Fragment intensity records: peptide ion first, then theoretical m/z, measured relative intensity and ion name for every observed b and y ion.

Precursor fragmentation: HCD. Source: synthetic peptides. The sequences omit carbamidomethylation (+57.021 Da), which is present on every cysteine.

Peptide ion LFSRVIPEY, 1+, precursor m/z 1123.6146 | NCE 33
-----
942.541/1.000 <b8>
863.462/0.141 <y7>
776.430/0.084 <y6>
716.445/0.907 <b6>
603.361/0.435 <b5>
521.261/0.193 <y4>
504.293/0.710 <b4>
408.177/0.733 <y3>
348.192/0.109 <b3>
261.160/0.271 <b2>
-----

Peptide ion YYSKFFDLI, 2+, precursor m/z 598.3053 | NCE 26
-----
1064.509/0.371 <b8>
1032.540/0.207 <y8>
951.425/0.492 <b7>
869.477/1.000 <y7>
476.216/0.102 <b7++>
327.134/0.225 <b2>
245.186/0.252 <y2>
132.102/0.258 <y1>
-----

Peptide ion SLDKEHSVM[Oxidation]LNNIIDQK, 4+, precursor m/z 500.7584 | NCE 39
-----
1043.483/0.074 <b9>
896.447/0.086 <b8>
797.379/0.063 <b7>
730.409/0.115 <y6>
714.369/0.058 <y12++>
710.347/0.108 <b6>
692.830/0.070 <b12++>
635.808/0.114 <b11++>
616.366/0.074 <y5>
578.787/0.109 <b10++>
573.288/0.096 <b5>
522.245/0.486 <b9++>
503.282/1.000 <y4>
448.727/0.212 <b8++>
444.245/0.073 <b4>
399.193/0.157 <b7++>
390.198/0.880 <y3>
386.194/0.048 <b10+++>
355.677/0.048 <b6++>
316.150/0.094 <b3>
275.171/0.658 <y2>
201.123/0.829 <b2>
147.113/0.805 <y1>
-----